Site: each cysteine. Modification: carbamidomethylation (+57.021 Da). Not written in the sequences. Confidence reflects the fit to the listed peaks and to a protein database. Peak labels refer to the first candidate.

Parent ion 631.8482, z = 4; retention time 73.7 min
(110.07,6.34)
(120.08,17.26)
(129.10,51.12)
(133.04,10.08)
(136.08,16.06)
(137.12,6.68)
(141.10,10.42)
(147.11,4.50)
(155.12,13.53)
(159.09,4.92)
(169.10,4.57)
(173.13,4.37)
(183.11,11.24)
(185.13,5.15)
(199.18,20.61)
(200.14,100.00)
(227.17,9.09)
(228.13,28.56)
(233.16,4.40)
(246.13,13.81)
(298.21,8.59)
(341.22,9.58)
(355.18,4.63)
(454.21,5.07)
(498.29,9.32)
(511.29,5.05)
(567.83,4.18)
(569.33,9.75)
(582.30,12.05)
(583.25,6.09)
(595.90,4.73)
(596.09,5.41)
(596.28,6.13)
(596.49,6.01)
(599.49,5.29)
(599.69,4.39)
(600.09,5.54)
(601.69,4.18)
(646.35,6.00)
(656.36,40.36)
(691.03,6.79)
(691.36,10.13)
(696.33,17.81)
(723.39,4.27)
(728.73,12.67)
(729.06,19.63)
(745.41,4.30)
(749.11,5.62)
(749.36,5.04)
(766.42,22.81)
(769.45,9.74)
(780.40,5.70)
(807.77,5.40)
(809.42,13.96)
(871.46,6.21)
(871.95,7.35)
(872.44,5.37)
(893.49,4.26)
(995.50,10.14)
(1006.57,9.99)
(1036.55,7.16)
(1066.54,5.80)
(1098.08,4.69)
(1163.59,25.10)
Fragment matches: 147.11 y1 +K | 454.21 y3 +CF | 583.25 y4 +E | 696.33 y5 +L | 809.42 y6 +L | 995.50 y7 +W | 1066.54 y8 +A | 1163.59 y9 +P | 582.30 y9^2 | 646.35 y10^2 +K | 745.41 y12^2 +VV | 871.46 y14^2 +HD | 691.03 y17^3 +SNK | 728.73 y18^3 +L | 766.42 y19^3 +I | 228.13 b2 +NI | 341.22 b3 +I | 129.10 y1-18 | 200.14 a2 | 141.10 internal PA-28 | 169.10 internal PA | 199.18 internal II-28 | 227.17 internal II | 355.18 internal PAW | 110.07 Imm-H | 120.08 Imm-F | 133.04 Imm-C(cam) | 159.09 Imm-W | 691.36 y17^3 iso1 | 729.06 y18^3 iso1 | 871.95 y14^2 iso1
Ranking:
  NIILSNKHDVVKPAWLLECFK 99%
Modified residues: only the fixed ones | Chemical formula: C117H186N30O30S | Calculated mass: 2523.3672 Da | Intensity explained: 64% | Cleavages seen: 14 of 20 | Protein match: DNA ligase 4 (LIG4, P49917) | Precursor neutral mass: 2523.364 Da | Stretches of unproven order: N1-I2, S5-K7, H8-D9, C19-F20

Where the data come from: Species sampled: Homo sapiens. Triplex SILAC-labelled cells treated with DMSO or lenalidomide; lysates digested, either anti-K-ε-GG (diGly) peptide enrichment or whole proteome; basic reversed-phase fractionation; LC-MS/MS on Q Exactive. Sample conditions: extract: whole proteome; method: triplex SILAC (light/medium/heavy), basic reversed-phase fractionation, Q Exactive; silac mix: light lenalidomide 1 uM, medium lenalidomide 10 uM, heavy DMSO; fraction: 07. Protease used: trypsin. Tandem mass spectra were obtained by HCD.